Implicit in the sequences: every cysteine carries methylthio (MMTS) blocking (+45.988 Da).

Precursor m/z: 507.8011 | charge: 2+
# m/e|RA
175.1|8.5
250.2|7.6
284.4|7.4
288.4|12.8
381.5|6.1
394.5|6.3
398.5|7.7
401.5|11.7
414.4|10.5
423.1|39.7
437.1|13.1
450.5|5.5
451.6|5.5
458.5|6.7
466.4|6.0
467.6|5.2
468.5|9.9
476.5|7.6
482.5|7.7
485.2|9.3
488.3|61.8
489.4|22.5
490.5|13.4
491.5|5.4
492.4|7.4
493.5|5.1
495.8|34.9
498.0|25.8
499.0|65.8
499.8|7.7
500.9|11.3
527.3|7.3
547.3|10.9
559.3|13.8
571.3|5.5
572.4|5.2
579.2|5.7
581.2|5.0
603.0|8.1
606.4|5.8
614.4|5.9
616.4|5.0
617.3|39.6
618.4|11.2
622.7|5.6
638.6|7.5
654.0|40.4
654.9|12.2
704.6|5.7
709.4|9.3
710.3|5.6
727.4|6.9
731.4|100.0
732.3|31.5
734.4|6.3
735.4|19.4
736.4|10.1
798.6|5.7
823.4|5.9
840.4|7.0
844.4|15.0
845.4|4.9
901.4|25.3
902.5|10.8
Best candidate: LGINESLIR (prob. 0.99)
Mods: none
Chemical formula: C44H79N13O14
Theoretical neutral mass: 1013.5869 Da
Error: +0.7 ppm
From protein: cystathionine gamma-lyase (BEMITA_LOCUS14025, A0A9P0AP98)
Species: Bemisia tabaci
Residues whose order the peaks leave open: none
Identified fragments:
175.1,y1
288.4,y2
423.1,y7++
488.3,y4
489.4,y4 isotope
499.0,p-H2O++
527.3,b5
614.4,b6
617.3,y5
618.4,y5 isotope
709.4,b7-H2O
727.4,b7
731.4,y6
732.3,y6 isotope
823.4,b8-NH3
840.4,b8
844.4,y7
845.4,y7 isotope
901.4,y8
902.5,y8 isotope

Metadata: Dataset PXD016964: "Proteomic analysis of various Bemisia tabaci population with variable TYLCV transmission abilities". The biological source of the sample is Bemisia tabaci. Recorded for this sample: material: whole adult insects; medium: cotton seedlings. The peptides result from digestion with trypsin. Spectra were acquired on LTQ Orbitrap Velos. Low-resolution MS/MS; allow 0.5 m/z on fragment masses.